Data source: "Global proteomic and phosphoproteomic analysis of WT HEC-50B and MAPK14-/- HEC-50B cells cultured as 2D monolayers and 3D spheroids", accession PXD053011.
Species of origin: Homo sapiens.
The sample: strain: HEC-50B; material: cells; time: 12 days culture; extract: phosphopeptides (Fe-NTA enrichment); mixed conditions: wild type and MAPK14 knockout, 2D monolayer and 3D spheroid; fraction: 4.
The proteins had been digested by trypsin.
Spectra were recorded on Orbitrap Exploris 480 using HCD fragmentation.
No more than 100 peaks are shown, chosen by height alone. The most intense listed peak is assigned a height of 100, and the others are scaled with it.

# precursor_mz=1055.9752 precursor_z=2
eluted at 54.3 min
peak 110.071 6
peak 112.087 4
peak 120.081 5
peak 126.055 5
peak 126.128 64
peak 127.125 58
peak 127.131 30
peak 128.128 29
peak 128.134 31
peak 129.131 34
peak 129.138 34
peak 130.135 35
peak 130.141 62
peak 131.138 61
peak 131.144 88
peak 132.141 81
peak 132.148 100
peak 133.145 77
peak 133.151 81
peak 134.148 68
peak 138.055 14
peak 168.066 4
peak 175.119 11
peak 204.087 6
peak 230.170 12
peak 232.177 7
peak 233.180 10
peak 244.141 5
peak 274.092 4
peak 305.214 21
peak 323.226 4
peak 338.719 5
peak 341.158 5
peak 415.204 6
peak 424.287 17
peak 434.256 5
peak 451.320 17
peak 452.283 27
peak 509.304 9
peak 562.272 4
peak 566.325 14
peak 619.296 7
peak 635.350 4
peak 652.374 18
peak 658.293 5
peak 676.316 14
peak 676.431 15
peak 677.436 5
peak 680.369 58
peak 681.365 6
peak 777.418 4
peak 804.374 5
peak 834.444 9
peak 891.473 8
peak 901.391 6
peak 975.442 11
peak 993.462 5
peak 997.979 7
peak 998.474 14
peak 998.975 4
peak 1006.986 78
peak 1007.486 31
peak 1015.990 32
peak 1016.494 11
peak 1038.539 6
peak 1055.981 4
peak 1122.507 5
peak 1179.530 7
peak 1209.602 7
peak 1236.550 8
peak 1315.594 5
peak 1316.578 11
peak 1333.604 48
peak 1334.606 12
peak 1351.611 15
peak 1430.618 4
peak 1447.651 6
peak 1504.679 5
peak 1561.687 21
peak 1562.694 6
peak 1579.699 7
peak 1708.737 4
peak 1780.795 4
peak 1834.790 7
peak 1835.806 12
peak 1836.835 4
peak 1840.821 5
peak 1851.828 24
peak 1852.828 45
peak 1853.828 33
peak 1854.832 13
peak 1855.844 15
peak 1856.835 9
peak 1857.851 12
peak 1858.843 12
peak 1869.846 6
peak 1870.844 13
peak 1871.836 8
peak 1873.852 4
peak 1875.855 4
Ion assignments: 175.119 y1, 452.283 b1, 509.304 b2, 566.325 b3, 680.369 b4, 777.418 b5, 834.444 b6, 891.473 b7, 1038.539 b8, 1209.602 b10, 244.141 y2-H3PO4, 415.204 y4-H3PO4, 562.272 y5-H3PO4, 619.296 y6-H3PO4, 676.316 y7-H3PO4, 804.374 y8-H3PO4, 975.442 y10-H3PO4, 1122.507 y11-H3PO4, 1179.530 y12-H3PO4, 1236.550 y13-H3PO4, 1333.604 y14-H3PO4, 1447.651 y15-H3PO4, 1504.679 y16-H3PO4, 1561.687 y17-H3PO4, 424.287 a1, 652.374 a4, 1006.986 precursor-H3PO4^2, 1055.981 precursor^2, 112.087 imm. R-NH3, 120.081 imm. F, 305.214 tag ion, 126.128 reporter, 127.125 reporter, 127.131 reporter, 128.128 reporter, 128.134 reporter, 129.131 reporter, 129.138 reporter, 130.135 reporter, 130.141 reporter, 131.138 reporter, 131.144 reporter, 132.141 reporter, 132.148 reporter, 133.145 reporter, 133.151 reporter, 134.148 reporter, 1007.486 precursor-H3PO4^2 13C, 1334.606 y14-H3PO4 13C, 1562.694 y17-H3PO4 13C
Sequence: [+304.2071]-FGGNPGGFGNQGGFGNS[+79.9663]R
Probability: 99%
Mods: a TMTpro tag on the N-terminus and phosphorylation on S17
Error: +0.8 ppm
Share of listed intensity explained: 75%
Protein's organism: Homo sapiens
Observed mass: 2109.936 Da
Order not fixed by the main ion series: G9-N10, Q11-S17